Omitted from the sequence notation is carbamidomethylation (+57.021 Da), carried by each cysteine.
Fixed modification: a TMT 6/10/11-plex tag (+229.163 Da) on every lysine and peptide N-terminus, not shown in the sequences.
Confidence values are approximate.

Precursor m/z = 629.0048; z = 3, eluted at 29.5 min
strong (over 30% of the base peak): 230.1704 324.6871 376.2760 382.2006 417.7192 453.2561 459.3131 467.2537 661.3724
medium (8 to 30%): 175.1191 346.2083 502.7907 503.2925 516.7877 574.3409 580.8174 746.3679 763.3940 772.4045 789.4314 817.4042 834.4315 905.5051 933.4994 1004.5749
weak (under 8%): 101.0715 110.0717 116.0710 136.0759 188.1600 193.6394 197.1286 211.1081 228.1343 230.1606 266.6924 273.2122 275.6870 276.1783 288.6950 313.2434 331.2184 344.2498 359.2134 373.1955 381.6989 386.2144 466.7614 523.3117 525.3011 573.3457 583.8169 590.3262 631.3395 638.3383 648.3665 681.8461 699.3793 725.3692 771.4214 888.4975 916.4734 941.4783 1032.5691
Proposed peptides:
1. RFDDAVVQSDM(+15.99)K	near certain, 99%
Modified residues: oxidation on M11; Chemical formula: C75[13C]8H135N19[15N]2O26S; Calculated mass: 1883.9817 Da; Intensity explained: 74%; Cleavages seen: 10 of 11; Protein: Heat shock cognate 71 kDa protein (Hspa8, P63017); Protein's organism: Mus musculus; Precursor neutral mass: 1883.993 Da
Annotated peaks:
- y1, 376.28
- y2, 523.31
- y3, 638.34
- y4, 725.37
- b1^2, 193.64
- b3, 648.37
- b3^2, 324.69
- b4, 763.39
- b4^2, 382.20
- b5, 834.43
- b5^2, 417.72
- b6, 933.50
- b6^2, 467.25
- b7, 1032.57
- b7^2, 516.79
- b8^2, 580.82
- b10^2, 681.85
- y2-64, 459.31
- y3-64, 574.34
- y4-64, 661.37
- y5-64, 789.43
- y6-64, 888.50
- b3-17, 631.34
- b4-17, 746.37
- b4-18^2, 373.20
- b5-17, 817.40
- b6-17, 916.47
- a6, 905.51
- a7, 1004.57
- internal VQ, 228.13
- immonium Q, 101.07
- tag ion, 230.17

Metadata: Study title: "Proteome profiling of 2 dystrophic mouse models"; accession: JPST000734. Organism(s): Mus musculus. Conditions of this sample: strain: C57BL/6 background; material: tibialis anterior muscle; health: mixed: healthy and Duchenne muscular dystrophy models; time: 80 weeks of age; multiplexed genotypes: wild type, mdx, mdx52 (3 mice each); fraction: IEF fraction 47. Digested with trypsin. Instrument: Q Exactive (fragmentation by HCD).